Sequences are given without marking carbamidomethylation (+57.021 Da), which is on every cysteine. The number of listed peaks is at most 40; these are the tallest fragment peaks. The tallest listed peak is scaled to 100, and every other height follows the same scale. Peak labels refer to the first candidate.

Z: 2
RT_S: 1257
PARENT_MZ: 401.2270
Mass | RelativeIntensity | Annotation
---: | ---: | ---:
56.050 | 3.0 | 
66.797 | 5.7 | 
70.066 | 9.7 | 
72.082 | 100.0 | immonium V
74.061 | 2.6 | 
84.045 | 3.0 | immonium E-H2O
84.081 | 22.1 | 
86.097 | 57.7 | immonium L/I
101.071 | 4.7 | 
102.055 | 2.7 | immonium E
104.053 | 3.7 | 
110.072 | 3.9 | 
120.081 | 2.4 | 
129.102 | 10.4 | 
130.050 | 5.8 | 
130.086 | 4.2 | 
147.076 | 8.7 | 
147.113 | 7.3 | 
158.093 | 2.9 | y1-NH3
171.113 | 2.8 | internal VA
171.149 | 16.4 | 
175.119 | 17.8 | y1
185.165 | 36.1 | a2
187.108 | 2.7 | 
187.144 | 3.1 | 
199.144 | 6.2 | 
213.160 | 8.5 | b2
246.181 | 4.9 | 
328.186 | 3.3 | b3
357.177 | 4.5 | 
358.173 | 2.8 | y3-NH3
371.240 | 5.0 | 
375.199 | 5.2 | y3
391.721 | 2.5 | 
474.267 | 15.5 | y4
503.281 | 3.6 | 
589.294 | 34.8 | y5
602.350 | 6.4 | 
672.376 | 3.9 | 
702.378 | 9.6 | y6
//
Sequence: VLDVAER
P(correct): 99%
Modified residues: none
Calculated mass: 800.4392 Da
Mass error: +0.3 ppm
Bond coverage: 5 of 6
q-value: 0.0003
Taxon: Myxococcus xanthus

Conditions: The sample was obtained from Myxococcus xanthus DK 1622. Sample conditions: strain: DK1622 derivative. Digested with trypsin. Instrument for these spectra: Q Exactive.